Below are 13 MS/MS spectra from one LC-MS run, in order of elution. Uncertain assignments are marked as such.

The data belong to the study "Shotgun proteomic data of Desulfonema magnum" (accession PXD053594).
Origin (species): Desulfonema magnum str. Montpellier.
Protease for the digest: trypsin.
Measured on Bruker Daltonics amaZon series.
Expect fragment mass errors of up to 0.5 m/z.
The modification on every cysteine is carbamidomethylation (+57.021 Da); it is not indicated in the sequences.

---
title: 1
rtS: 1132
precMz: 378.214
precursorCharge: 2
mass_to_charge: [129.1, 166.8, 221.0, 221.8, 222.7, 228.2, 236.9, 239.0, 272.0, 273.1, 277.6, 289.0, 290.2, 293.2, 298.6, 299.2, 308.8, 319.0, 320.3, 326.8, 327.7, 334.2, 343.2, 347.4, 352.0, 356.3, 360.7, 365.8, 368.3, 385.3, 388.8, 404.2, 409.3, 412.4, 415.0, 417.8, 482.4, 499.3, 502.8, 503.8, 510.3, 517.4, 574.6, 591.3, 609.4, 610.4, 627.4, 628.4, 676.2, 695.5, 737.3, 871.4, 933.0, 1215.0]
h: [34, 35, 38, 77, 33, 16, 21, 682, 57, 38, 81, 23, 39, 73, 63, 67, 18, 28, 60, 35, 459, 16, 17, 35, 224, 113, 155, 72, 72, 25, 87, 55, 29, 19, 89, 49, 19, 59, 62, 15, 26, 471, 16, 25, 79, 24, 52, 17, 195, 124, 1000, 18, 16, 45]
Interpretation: THLGTVK
Estimated probability: 99%
Alternative assignments: none in contention
Calculated monoisotopic mass: 754.4337 Da
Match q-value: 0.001
Protein match: Tungsten-containing aldehyde:ferredoxin oxidoreductase (bamB, A0A975BT57)
Protein's organism: Desulfonema magnum
Precursor neutral mass: 754.413 Da
Fragment annotation:
- 129.1: y1-H2O
- 221.0: b2-H2O
- 239.0: b2
- 327.7: y6^2+
- 334.2: b3-H2O
- 347.4: y3
- 352.0: b3
- 404.2: y4
- 409.3: b4
- 499.3: y5-H2O
- 510.3: b5
- 517.4: y5
- 591.3: b6-H2O
- 609.4: b6
- 610.4: b6 isotope

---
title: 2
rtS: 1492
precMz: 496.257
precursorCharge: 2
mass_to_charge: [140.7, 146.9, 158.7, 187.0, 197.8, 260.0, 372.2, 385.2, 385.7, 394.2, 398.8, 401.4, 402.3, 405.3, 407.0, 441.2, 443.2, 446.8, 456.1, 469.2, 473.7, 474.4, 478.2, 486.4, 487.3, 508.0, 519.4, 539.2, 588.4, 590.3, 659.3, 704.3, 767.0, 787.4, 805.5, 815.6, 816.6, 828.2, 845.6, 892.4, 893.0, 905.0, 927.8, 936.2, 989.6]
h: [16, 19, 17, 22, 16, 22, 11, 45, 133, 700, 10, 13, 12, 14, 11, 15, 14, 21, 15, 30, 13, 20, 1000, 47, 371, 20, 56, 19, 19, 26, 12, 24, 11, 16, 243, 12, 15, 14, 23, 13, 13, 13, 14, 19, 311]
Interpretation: VSTNADGSIK
Estimated probability: 98%
Alternative assignments: none in contention
Calculated monoisotopic mass: 990.4982 Da
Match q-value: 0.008
Protein match: Cadherin domain-containing protein, DUF4347 (dnm_038860, A0A975BLU0)
Protein's organism: Desulfonema magnum
Precursor neutral mass: 990.499 Da
Fragment annotation:
- 187.0: b2
- 385.2: b4-NH3
- 394.2: y8-H2O^2+
- 446.8: y9^2+
- 487.3: prec-H2O^2+
- 519.4: y5
- 590.3: y6
- 805.5: y8
- 845.6: b9

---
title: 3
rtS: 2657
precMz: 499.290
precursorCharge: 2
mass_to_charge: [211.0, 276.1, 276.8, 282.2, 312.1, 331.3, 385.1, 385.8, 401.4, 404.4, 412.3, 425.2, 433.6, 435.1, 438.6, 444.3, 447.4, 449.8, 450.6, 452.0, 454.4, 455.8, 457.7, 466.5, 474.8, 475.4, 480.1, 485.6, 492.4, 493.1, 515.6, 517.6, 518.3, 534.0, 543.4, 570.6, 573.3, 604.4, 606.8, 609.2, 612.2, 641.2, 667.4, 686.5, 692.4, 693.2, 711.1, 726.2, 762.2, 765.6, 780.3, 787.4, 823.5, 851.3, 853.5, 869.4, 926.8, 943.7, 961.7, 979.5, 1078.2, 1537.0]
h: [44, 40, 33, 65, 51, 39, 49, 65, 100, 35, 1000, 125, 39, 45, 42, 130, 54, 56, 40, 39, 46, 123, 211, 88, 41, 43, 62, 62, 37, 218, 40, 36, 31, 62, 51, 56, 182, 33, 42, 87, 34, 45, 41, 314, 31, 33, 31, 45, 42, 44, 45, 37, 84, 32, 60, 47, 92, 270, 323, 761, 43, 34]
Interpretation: SSHLELLAK
Estimated probability: 99%
Alternative assignments: none in contention
Calculated monoisotopic mass: 996.5604 Da
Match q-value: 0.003
Protein match: Fumarate hydratase class I (fumA, A0A975BU05)
Protein's organism: Desulfonema magnum
Precursor neutral mass: 996.565 Da
Fragment annotation:
- 312.1: b3
- 331.3: y3
- 412.3: y7^2+
- 425.2: b4
- 444.3: y4
- 455.8: y8^2+
- 573.3: y5
- 667.4: b6
- 686.5: y6
- 780.3: b7
- 823.5: y7
- 851.3: b8

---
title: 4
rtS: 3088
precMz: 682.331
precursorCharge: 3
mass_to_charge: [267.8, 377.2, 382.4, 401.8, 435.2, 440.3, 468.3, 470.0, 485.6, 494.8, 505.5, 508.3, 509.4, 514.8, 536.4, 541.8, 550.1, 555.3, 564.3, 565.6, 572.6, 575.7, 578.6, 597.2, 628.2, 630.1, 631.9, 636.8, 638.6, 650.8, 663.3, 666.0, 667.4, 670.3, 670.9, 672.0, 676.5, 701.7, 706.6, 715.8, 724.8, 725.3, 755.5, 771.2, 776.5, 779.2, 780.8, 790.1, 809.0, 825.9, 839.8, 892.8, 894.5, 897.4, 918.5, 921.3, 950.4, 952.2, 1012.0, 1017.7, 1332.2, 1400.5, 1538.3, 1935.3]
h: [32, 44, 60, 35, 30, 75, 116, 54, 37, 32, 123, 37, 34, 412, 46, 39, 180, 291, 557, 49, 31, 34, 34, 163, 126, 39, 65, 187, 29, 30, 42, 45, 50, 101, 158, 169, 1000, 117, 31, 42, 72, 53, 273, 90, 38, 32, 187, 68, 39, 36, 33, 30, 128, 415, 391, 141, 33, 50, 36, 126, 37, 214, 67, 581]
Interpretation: GTVHLHHDMVYASETYGK
Estimated probability: 99%
Alternative assignments: none in contention
Calculated monoisotopic mass: 2043.9473 Da
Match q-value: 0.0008
Protein match: Benzoate-CoA ligase (bclA, A0A975BKL5)
Protein's organism: Desulfonema magnum
Precursor neutral mass: 2043.971 Da
Fragment annotation:
- 377.2: b4-H2O
- 468.3: y4
- 508.3: b5
- 514.8: b9^2+
- 555.3: b10-H2O^2+
- 564.3: b10^2+
- 597.2: y5
- 636.8: b11-H2O^2+
- 667.4: y6-NH3
- 676.5: prec-H2O^3+
- 715.8: b13-H2O^2+
- 724.8: b13^2+
- 755.5: y7
- 780.8: b14-H2O^2+ or b14-NH3^2+
- 825.9: y14^2+
- 839.8: b15^2+
- 894.5: y15^2+
- 897.4: b8
- 918.5: y8
- 921.3: b16^2+
- 1017.7: y9
- 1400.5: y12

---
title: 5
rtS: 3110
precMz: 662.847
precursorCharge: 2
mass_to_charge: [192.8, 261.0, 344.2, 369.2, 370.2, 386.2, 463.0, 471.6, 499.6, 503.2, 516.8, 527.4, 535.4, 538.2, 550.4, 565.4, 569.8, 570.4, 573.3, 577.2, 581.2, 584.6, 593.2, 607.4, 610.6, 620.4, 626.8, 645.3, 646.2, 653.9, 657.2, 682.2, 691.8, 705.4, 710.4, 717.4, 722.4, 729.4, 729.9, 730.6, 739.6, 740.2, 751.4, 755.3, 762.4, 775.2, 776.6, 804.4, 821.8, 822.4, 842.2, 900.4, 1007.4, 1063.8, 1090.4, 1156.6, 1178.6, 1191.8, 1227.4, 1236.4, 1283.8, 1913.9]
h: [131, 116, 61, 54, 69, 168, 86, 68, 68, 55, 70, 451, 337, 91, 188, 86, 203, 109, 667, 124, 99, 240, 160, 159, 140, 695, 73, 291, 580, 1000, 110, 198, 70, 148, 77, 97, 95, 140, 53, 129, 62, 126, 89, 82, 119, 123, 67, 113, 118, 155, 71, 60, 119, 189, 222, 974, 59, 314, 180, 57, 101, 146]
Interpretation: APSIGGHMAQLDK
Estimated probability: 95%
Alternative assignments: none in contention
Calculated monoisotopic mass: 1323.6605 Da
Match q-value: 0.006
Protein match: Heterodisulfide reductase subunit A (dnm_070020, A0A975BSR4)
Protein's organism: Desulfonema magnum
Precursor neutral mass: 1323.679 Da
Fragment annotation:
- 344.2: y6-H2O^2+
- 369.2: b4
- 503.2: y4
- 535.4: y10^2+
- 569.8: y11-H2O^2+
- 620.4: b7
- 653.9: prec-H2O^2+
- 705.4: y6
- 751.4: b8
- 804.4: b9-H2O
- 822.4: b9
- 1156.6: y11
- 1178.6: b12

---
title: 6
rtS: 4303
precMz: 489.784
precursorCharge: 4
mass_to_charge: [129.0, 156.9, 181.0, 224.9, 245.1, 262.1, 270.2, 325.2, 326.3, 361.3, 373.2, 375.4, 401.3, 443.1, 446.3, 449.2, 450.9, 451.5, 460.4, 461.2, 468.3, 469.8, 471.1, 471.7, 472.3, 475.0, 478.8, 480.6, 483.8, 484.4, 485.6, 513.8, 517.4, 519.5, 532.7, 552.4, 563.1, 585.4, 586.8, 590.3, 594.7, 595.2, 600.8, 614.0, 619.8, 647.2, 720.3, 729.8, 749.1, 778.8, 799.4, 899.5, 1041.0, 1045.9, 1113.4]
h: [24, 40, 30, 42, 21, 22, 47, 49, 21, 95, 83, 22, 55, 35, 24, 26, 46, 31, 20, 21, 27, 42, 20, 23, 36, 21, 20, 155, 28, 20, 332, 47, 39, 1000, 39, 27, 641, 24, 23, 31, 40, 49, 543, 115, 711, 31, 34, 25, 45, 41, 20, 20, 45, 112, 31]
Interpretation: VGIMPGPTHKPGGPIGVVSR
Estimated probability: 95%
Alternative assignments: none in contention
Calculated monoisotopic mass: 1955.0775 Da
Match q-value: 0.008
Protein match: Succinate--CoA ligase [ADP-forming] subunit alpha (sucD2, A0A975GRA7)
Protein's organism: Desulfonema magnum
Precursor neutral mass: 1955.107 Da
Fragment annotation:
- 270.2: b3
- 361.3: y3
- 401.3: b4
- 460.4: y4
- 469.8: y10^2+
- 480.6: b15^3+
- 485.6: prec-H2O^4+
- 517.4: y5
- 519.5: y16^3+
- 563.1: y17^3+
- 586.8: b12^2+
- 600.8: y18^3+
- 614.0: y19-H2O^3+
- 619.8: y19^3+
- 749.1: b16^2+

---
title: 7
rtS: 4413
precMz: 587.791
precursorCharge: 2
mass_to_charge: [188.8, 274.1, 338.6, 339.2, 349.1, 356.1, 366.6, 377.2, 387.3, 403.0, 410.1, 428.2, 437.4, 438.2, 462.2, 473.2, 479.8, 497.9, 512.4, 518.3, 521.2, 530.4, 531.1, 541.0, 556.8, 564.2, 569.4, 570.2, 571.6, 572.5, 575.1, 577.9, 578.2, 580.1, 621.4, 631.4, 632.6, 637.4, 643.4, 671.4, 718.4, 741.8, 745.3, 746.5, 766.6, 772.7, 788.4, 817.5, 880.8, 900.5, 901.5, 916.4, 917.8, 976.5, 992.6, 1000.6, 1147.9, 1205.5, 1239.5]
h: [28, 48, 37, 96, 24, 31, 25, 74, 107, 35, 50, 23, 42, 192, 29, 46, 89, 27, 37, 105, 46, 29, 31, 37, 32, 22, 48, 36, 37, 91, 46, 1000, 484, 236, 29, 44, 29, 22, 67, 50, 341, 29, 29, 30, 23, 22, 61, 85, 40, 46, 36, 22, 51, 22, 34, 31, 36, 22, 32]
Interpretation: DTGDDVNALVR
Estimated probability: 90%
Alternative assignments: none in contention
Calculated monoisotopic mass: 1173.5626 Da
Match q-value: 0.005
Protein match: Methyl-accepting chemotaxis protein signailing-domain containing protein (dnm_040700, A0A975BN90)
Protein's organism: Desulfonema magnum
Precursor neutral mass: 1173.567 Da
Fragment annotation:
- 387.3: y3
- 479.8: y9^2+
- 530.4: y10^2+
- 572.5: y5
- 671.4: y6
- 788.4: b8
- 1000.6: b10

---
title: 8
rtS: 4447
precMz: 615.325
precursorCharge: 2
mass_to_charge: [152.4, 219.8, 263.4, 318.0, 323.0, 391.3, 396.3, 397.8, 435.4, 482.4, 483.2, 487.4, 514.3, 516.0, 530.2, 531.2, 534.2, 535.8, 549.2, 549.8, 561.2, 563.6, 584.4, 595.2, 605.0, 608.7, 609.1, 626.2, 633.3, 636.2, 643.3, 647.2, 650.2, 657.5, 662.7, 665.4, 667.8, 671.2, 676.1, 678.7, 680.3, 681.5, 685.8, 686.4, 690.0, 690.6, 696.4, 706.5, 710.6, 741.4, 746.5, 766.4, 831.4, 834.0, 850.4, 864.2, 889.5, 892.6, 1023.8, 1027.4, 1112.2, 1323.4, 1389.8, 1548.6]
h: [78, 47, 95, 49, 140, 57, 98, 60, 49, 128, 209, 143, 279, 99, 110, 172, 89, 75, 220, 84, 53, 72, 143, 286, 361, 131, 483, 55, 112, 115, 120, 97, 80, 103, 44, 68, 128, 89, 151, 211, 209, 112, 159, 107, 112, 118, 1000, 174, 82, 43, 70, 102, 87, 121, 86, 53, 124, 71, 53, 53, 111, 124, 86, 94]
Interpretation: unknown
Precursor neutral mass: 1228.635 Da

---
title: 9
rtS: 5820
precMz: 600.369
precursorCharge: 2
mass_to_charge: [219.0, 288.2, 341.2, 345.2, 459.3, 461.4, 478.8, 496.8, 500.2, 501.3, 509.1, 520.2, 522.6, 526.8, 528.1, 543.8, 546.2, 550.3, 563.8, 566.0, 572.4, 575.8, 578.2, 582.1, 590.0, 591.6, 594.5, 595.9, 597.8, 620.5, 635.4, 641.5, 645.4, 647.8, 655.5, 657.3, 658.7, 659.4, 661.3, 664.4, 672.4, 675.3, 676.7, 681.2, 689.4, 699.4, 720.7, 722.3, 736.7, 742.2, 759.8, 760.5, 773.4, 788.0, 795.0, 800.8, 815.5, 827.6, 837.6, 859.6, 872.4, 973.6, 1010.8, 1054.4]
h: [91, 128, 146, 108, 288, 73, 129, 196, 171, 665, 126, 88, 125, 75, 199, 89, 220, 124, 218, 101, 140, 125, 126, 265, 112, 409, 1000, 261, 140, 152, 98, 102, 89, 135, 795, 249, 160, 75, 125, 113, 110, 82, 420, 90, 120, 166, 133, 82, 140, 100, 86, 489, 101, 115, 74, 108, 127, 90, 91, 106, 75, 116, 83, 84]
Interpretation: IINVTSINGLR
Estimated probability: 99%
Alternative assignments: none in contention
Calculated monoisotopic mass: 1198.7034 Da
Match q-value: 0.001
Protein match: Beta-ketoacyl-ACP reductase (dnm_055550, A0A975BQT5)
Protein's organism: Desulfonema magnum
Precursor neutral mass: 1198.723 Da
Fragment annotation:
- 288.2: y2
- 341.2: b3
- 345.2: y3
- 459.3: y4
- 543.8: y10^2+
- 572.4: y5
- 591.6: prec-H2O^2+
- 659.4: y6
- 760.5: y7
- 859.6: y8
- 973.6: y9

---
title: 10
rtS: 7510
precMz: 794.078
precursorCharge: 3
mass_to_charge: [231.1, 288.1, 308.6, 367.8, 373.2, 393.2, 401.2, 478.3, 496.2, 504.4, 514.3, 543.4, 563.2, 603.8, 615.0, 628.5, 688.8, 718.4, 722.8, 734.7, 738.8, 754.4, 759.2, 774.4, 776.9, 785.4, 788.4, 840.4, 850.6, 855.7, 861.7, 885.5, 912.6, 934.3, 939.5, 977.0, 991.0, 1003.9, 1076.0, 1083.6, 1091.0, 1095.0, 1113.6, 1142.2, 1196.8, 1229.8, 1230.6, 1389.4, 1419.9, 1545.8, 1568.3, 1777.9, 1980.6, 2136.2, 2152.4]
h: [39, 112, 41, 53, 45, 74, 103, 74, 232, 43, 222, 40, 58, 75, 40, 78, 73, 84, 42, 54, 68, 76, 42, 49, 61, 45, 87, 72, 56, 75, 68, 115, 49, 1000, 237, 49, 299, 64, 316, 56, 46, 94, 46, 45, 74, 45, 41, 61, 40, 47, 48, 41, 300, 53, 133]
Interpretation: TEGIIPAPETNHALAYVVEEAR
Estimated probability: 90%
Alternative assignments: none in contention
Calculated monoisotopic mass: 2379.2070 Da
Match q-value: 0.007
Protein match: Tryptophan synthase beta chain (trpB2, A0A975BJW1)
Protein's organism: Desulfonema magnum
Precursor neutral mass: 2379.212 Da
Fragment annotation:
- 231.1: b2
- 288.1: b3
- 373.2: a4
- 401.2: b4
- 496.2: b5-H2O
- 504.4: y4
- 514.3: b5
- 722.8: b14^2+
- 788.4: prec-H2O^3+
- 885.5: y16^2+
- 934.3: y17^2+
- 1076.0: y20^2+
- 1095.0: b21-NH3^2+ or b21-H2O^2+
- 1777.9: b17

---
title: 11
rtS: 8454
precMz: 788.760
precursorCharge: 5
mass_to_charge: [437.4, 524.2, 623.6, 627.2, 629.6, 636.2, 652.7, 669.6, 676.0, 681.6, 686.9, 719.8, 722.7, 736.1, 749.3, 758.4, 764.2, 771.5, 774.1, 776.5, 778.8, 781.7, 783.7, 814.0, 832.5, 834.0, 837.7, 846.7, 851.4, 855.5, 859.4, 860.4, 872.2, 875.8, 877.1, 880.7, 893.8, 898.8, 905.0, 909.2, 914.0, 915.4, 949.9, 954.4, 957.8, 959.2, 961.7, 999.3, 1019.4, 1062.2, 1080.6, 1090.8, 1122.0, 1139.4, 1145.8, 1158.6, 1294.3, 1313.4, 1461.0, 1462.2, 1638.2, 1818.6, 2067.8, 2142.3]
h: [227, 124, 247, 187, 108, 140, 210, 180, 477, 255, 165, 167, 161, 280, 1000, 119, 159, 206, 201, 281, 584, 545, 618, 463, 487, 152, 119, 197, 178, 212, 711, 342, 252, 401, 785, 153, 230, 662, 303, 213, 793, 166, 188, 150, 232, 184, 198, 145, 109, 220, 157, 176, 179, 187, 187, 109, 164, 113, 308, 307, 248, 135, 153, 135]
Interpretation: CEFACYDTQAICHELTNYYQDELHRPAFPYK
Estimated probability: 90%
Alternative assignments: none in contention
Calculated monoisotopic mass: 3938.7127 Da
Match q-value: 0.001
Protein match: Sulfite reductase, dissimilatory-type, subunit alpha (dsrA, A0A975GRQ8)
Protein's organism: Desulfonema magnum
Precursor neutral mass: 3938.764 Da
Fragment annotation:
- 524.2: b8^2+
- 629.6: y10^2+
- 681.6: y16^3+
- 686.9: y11^2+
- 832.5: y13^2+
- 893.8: b14^2+
- 898.8: y21^3+
- 914.0: y14^2+
- 949.9: b15^2+
- 1019.4: a8

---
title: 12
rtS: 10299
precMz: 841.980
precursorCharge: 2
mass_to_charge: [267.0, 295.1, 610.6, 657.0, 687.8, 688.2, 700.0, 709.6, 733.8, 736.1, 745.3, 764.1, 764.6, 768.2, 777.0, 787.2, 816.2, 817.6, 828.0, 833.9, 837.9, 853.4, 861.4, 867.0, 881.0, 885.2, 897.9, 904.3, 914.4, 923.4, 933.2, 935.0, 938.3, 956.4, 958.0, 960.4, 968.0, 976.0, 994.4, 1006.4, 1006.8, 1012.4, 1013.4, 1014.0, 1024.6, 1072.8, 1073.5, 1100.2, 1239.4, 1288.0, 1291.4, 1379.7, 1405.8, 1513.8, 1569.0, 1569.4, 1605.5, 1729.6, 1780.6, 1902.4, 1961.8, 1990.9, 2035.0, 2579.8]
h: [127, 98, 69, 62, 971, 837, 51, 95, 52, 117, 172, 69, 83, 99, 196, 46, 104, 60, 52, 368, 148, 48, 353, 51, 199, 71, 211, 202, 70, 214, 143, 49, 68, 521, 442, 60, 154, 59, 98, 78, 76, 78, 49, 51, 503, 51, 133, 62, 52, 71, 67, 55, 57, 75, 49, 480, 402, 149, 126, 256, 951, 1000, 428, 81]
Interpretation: none found
Precursor neutral mass: 1681.945 Da

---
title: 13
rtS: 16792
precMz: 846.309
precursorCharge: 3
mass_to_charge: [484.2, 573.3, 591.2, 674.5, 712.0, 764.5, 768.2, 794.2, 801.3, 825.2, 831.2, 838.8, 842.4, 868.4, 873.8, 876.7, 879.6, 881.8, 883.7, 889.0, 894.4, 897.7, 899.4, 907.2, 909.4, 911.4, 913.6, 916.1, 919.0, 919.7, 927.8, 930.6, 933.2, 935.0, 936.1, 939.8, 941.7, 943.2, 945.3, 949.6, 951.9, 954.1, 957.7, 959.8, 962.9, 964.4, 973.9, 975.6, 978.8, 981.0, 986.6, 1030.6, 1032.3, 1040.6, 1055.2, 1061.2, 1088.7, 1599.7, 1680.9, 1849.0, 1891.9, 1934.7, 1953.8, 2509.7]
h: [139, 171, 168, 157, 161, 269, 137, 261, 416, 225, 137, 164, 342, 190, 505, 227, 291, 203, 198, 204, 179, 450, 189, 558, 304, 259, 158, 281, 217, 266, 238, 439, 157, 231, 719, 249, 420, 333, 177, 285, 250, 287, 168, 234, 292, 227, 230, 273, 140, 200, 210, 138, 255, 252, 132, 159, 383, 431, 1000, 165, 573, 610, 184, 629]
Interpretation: unassigned
Precursor neutral mass: 2535.905 Da